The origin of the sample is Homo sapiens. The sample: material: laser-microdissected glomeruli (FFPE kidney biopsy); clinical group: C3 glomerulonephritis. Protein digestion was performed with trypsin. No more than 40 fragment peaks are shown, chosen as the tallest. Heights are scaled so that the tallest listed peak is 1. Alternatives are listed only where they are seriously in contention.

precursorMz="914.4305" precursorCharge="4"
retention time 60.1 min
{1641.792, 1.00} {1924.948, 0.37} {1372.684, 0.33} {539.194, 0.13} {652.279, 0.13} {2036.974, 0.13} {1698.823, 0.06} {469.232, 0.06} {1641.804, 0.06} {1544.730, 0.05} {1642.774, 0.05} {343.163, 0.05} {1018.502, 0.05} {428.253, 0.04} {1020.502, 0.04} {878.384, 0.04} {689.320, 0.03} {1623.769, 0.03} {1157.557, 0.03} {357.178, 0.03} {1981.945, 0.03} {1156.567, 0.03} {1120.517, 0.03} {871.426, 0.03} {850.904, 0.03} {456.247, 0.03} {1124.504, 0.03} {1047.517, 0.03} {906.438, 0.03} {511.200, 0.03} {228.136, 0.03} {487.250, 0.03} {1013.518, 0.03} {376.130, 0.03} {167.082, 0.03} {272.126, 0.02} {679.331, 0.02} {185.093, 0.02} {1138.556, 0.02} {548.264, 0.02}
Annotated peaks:
- 548.264: y4
- 1156.567: y10
- 1544.730: y13 +PYQ
- 1641.792: y14 +P
- 1924.948: y17 +PSV
- 376.130: b3 +[+57.0215]-TC[+57.0215]G
- 539.194: b4 +Y
- 652.279: b5 +I
- 878.384: b7 +PE
- 1120.517: b9 +LE
- 1138.556: y10-18
- 1623.769: y14-18
- 1018.502: y18-17^2
- 511.200: a4
- 167.082: internal PS-18
- 185.093: internal PS
- 228.136: internal VQ
- 343.163: internal EVN
- 469.232: internal PELE
- 689.320: internal PELEYG
Leading candidate: [+57.0215]-TC[+57.0215]GYIPELEYGYVQPSVPPYQHGVSVEVNC[+57.0215]R
Est. probability: 40%
Alternative assignments: none in contention
Neutral mass: 3653.693 Da